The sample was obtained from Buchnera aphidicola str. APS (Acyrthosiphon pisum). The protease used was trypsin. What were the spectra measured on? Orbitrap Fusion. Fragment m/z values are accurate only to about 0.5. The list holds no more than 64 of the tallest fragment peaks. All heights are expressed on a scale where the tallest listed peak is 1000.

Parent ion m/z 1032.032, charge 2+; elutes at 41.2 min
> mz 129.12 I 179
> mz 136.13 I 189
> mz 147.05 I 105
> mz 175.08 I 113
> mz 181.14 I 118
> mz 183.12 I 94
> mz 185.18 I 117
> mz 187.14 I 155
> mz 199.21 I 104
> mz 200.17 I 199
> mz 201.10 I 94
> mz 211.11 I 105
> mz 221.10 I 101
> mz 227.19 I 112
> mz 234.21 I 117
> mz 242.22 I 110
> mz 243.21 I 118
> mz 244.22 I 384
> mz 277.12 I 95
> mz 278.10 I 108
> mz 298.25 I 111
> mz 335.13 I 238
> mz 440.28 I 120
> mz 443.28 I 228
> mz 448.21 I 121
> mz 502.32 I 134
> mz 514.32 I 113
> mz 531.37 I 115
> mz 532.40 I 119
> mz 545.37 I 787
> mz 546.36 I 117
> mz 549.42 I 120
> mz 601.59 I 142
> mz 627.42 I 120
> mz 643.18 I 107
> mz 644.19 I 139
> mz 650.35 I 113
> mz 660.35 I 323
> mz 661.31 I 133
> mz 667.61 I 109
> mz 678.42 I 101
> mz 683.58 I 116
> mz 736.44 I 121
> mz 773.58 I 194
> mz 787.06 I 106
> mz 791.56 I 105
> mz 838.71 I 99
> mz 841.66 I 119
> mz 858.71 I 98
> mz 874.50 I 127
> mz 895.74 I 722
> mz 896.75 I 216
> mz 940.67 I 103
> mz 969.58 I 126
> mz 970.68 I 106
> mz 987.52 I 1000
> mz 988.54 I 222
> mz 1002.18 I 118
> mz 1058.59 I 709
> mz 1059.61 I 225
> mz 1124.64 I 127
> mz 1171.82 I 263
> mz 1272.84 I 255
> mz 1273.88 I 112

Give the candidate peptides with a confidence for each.
GYNIETITLAPTEDPTLSK
ID confidence: near certain, 98%

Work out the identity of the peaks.
129.12 is y1-H2O; 136.13 is immonium Y; 147.05 is y1; 221.10 is b2; 234.21 is y2; 335.13 is b3; 448.21 is b4; 545.37 is y5; 546.36 is y5 isotope; 650.35 is a6; 660.35 is y6; 678.42 is b6; 791.56 is b7; 874.50 is b8-H2O; 969.58 is y9-H2O; 987.52 is y9; 1058.59 is y10; 1272.84 is y12; 1273.88 is y12 isotope

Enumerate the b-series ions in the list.
b2, b3, b4, b6 and b7.